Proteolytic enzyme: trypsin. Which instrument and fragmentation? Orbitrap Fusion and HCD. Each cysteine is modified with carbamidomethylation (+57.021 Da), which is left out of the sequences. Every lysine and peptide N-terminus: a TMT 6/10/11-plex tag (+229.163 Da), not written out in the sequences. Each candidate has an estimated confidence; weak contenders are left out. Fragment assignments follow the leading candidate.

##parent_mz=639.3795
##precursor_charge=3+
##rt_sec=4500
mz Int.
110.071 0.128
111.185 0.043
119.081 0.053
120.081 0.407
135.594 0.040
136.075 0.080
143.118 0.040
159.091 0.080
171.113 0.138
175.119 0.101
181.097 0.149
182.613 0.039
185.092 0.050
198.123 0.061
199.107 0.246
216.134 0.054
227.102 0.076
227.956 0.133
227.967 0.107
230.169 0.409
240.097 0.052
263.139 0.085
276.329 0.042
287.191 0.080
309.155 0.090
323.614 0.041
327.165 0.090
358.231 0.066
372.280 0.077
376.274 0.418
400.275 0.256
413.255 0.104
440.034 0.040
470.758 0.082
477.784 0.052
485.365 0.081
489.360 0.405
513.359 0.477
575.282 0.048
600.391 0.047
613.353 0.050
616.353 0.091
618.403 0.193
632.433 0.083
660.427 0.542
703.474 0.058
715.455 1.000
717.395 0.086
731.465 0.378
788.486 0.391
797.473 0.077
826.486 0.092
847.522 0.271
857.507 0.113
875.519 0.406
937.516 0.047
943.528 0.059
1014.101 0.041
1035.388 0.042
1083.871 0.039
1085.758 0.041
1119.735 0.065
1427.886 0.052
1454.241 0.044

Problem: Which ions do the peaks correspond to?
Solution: y4 at 715.455 | b4 at 660.427 | b3 at 513.359 | y1 at 376.274 | cleaved tag at 230.169 | imm(F) at 120.081 | b7 at 875.519 | y2 at 489.360 | b6 at 788.486 | b5 at 731.465 | a7 at 847.522 | b2 at 400.275 | int. PT at 199.107 | y3 at 618.403 | int. PT-H2O at 181.097 | int. PT-CO at 171.113 | b7-H2O at 857.507 | y5-H2O^2 at 413.255 | y5-NH3 at 826.486 | int. PTQ at 327.165 | int. PTQ-H2O at 309.155 | a4 at 632.433 | a3 at 485.365 | b1 at 287.191 | a2 at 372.280 | int. PE at 227.102 | y4^2 at 358.231 | a5 at 703.474 | int. SP at 185.092 | y3-H2O at 600.391

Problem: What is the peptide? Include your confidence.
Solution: GLLFAGSPTQPELK
ID confidence: 0.99
Runners-up: none

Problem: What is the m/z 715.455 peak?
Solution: The ion at m/z 715.455 is y4, corresponding to the last 4 residues (PELK), charge 1+.

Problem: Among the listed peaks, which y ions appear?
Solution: y1, y2, y3 and y4.